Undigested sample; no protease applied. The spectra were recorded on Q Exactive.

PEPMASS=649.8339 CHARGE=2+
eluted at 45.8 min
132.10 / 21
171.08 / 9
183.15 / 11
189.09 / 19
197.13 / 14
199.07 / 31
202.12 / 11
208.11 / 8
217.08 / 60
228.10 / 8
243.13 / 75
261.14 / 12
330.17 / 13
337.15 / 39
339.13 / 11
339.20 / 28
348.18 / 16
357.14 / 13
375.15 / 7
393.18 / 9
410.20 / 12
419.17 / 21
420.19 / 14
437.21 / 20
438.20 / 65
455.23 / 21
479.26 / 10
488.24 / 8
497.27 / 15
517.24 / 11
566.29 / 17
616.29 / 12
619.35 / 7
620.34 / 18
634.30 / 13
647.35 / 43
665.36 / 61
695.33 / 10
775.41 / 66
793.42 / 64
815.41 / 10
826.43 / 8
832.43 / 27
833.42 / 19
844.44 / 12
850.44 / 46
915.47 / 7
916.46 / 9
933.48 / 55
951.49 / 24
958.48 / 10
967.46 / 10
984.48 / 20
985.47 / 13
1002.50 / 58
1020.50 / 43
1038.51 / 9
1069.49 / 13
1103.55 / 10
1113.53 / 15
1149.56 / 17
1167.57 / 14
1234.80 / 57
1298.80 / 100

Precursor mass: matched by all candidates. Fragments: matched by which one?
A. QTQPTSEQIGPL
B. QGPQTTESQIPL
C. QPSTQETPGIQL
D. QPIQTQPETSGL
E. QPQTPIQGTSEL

Answer: E
Count the b and y ions that match: 4 for A, 2 for B, 2 for C, 4 for D and 12 for E.

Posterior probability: 99%
Labelled peaks: 243.13 y2-H2O, 775.41 b7-H2O, 438.20 b4-NH3, 793.42 b7, 665.36 b6, 217.08 int SE, 933.48 b9-H2O, 850.44 b8, 647.35 b6-H2O, 1020.50 b10-H2O, 337.15 b3-NH3, 199.07 int SE-H2O, 339.20 int PIQ, 832.43 b8-H2O, 951.49 b9, 455.23 b4, 132.10 y1, 437.21 b4-H2O, 833.42 b8-NH3, 189.09 int TS, 1149.56 b11-H2O, 348.18 y3, 497.27 int PIQGT, 1167.57 b11, 330.17 y3-H2O, 634.30 y6, 616.29 y6-H2O, 844.44 y8, 261.14 y2, 1038.51 b10, 171.08 int TS-H2O, 488.24 y5-H2O, 208.11 b2-H2O, 826.43 y8-H2O, 375.15 int GTSE